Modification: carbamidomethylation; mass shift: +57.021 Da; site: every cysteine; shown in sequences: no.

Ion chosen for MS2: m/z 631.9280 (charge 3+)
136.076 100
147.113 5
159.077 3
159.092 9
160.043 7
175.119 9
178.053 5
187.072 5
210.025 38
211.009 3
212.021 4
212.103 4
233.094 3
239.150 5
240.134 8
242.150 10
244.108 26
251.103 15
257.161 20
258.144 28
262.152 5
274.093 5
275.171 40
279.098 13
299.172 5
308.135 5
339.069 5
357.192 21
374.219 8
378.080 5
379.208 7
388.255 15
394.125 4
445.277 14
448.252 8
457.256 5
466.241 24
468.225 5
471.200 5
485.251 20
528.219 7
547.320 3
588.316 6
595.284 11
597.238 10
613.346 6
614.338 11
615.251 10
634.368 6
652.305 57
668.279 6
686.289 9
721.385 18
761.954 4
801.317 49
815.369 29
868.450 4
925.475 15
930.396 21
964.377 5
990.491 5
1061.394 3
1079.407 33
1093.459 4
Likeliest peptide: [Delta:H(2)C(2)]-HGSYGSADYDYGESGFR, moderate, 75%
Observed mass: 1892.762 Da
Ion assignments:
ion	m/z
immonium Y	136.076
y6	652.305
b8	801.317
b10	1079.407
y7	815.369
y4	466.241
y8	930.396
SY internal	251.103
DY internal	279.098
y5	595.284
b6-H2O	597.238
b6	615.251
b7	686.289
y1	175.119
b5	528.219
y3	379.208
b7-H2O	668.279
AD internal	187.072
b3	308.135
b4	471.200
b9	964.377
DYD internal	394.125
y9	1093.459
b10-H2O	1061.394
SY-H2O internal	233.094
SA internal	159.077

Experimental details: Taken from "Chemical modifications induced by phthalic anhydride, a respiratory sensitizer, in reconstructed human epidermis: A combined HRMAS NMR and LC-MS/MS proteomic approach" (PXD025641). Source organism: Homo sapiens. Experimental condition: material: reconstructed human epidermis. Protein cleavage by trypsin. Acquisition was done on Q Exactive HF.